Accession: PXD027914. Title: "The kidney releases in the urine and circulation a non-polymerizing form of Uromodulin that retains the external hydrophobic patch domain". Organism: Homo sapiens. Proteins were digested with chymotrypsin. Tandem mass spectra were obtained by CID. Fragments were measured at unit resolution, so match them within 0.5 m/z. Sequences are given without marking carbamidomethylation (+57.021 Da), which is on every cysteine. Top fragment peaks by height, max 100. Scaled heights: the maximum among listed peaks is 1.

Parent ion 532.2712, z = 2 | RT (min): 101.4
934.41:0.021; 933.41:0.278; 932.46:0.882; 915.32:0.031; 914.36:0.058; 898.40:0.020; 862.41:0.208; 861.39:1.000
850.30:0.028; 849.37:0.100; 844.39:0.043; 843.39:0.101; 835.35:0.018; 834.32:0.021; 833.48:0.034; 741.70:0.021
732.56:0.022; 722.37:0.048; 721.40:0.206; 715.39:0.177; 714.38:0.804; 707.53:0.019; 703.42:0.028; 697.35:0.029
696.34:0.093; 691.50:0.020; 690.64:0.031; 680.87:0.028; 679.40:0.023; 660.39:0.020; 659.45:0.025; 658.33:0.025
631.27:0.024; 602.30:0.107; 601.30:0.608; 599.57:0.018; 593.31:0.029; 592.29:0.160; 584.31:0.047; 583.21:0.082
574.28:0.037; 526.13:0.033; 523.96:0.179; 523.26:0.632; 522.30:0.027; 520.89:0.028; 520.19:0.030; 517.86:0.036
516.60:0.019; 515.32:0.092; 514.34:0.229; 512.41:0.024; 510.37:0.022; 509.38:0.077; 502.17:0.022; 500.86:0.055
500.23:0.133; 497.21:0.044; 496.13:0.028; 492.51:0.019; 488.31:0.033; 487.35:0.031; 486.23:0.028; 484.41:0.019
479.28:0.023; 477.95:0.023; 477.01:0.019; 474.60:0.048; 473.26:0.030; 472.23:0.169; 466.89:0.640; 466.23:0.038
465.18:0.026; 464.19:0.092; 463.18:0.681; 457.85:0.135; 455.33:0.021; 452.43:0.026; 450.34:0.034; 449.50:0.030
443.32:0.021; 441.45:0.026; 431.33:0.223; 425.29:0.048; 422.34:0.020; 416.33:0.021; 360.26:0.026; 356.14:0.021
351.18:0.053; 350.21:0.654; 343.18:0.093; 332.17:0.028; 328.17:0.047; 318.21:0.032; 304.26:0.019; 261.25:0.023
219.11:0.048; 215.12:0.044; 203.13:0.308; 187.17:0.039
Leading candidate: TLQEELM(ox)AL [very strong]
Mods: oxidation on M7
Formula: C45H78N10O17S
Theoretical neutral mass: 1062.5267 Da
Error: +1.1 ppm
Protein's organism: Homo sapiens
Termini: one end was not made by the enzyme
Order not fixed by the main ion series: T1-L2
Assignments: 187.17 [a2], 203.13 [y2], 215.12 [b2], 332.17 [y3-H2O], 343.18 [b3], 350.21 [y3], 351.18 [y3 isotope], 463.18 [y4], 464.19 [y4 isotope], 472.23 [b4], 473.26 [b4 isotope], 523.26 [parent-H2O++], 574.28 [y5-H2O], 583.21 [b5-H2O], 592.29 [y5], 593.31 [y5 isotope], 601.30 [b5], 602.30 [b5 isotope], 696.34 [b6-H2O], 703.42 [y6-H2O], 714.38 [b6], 715.39 [b6 isotope], 721.40 [y6], 722.37 [y6 isotope], 843.39 [b7-H2O], 849.37 [y7], 850.30 [y7 isotope], 861.39 [b7], 862.41 [b7 isotope], 914.36 [b8-H2O], 932.46 [b8], 933.41 [b8 isotope]